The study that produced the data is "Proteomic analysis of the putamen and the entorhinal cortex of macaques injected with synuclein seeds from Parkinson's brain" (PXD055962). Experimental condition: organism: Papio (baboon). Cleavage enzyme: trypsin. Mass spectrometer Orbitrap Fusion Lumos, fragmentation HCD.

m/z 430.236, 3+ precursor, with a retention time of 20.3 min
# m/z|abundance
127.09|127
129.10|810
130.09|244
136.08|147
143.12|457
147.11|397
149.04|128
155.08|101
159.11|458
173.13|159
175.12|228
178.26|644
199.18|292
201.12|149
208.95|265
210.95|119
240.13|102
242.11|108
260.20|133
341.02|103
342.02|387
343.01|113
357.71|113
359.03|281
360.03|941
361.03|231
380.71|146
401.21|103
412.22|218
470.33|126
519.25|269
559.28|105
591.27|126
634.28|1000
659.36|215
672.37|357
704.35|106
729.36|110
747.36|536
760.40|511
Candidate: GLSATVTGGQK(+57.02)GR (very low, 35%)
Fragment annotation:
143.12: a2
175.12: y1
240.13: b3-H2O
380.71: y7++
412.22: b5-H2O
659.36: y6
760.40: y7